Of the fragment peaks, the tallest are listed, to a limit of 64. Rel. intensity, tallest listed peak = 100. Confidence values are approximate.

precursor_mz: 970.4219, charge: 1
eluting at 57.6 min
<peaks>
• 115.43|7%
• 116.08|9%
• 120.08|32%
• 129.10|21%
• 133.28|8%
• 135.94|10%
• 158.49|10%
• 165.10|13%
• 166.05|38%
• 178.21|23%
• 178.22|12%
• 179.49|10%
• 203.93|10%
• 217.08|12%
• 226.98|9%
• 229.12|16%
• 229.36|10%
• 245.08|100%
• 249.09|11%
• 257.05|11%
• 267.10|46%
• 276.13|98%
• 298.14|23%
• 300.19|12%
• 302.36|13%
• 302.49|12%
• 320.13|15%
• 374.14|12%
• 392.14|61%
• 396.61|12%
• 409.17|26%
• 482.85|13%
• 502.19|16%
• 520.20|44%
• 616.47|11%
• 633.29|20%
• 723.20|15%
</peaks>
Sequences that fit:
1) DEFQIATM(ox) | 99%
Modifications: oxidation on M8
Molecular formula: C41H63N9O16S
Calculated mass: 969.4113 Da
Bond coverage: 6 of 7
Neutral mass: 969.415 Da
Residues the ladder does not order: D1-E2
Peak identities: 120.08 -> F immonium; 166.05 -> y_1; 217.08 -> a_2; 245.08 -> b_2; 249.09 -> y_2-H2O; 267.10 -> y_2; 276.13 -> int. FQ; 320.13 -> y_3-H2O; 392.14 -> b_3; 502.19 -> b_4-H2O; 520.20 -> b_4; 633.29 -> b_5

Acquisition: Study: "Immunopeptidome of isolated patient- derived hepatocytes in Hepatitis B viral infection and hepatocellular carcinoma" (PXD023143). Sample organism: Homo sapiens. Experimental condition: extract: HLA-I bound peptides (immunoprecipitation). The peptides were not produced by a protease digestion step. Mass spectrometer Orbitrap Fusion Lumos, fragmentation HCD.